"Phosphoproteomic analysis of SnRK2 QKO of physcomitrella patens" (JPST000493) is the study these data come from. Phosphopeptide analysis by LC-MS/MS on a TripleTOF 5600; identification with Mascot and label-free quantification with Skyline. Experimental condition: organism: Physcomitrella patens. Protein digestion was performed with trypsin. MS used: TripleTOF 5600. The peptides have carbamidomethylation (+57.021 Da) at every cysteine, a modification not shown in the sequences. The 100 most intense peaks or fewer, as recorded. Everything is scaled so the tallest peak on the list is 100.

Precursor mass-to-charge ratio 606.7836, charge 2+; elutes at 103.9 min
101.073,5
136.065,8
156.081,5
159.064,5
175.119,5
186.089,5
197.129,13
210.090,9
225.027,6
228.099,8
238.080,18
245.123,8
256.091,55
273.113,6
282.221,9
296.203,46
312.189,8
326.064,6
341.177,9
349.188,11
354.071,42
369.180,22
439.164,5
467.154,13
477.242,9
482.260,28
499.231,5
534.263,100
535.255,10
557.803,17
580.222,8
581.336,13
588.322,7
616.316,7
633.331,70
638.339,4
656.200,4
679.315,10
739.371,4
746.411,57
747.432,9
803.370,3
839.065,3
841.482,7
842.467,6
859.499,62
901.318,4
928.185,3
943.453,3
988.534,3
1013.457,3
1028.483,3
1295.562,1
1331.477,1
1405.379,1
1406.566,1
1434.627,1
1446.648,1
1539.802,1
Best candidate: S(+79.97)GELLVGQSSR, 99%
Molecular formula: C46H82N15O21P
Mass error: -1.7 ppm
Cleavages seen: 8 of 10
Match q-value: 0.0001
Order not fixed by the main ion series: S1-G2
Fragment matches: y1 = 175.119, int. GQ = 186.089, b2 = 225.027, y2-NH3 = 245.123, b3-H3PO4 = 256.091, y3 = 349.188, b3 = 354.071, b4-H3PO4 = 369.180, b4 = 467.154, y4 = 477.242, b5-H3PO4 = 482.260, y5 = 534.263, precursor-H3PO4²⁺ = 557.803, b6-H3PO4 = 581.336, y6 = 633.331, b6 = 679.315, y7 = 746.411, y8-H2O = 841.482, y8-NH3 = 842.467, y8 = 859.499, y9 = 988.534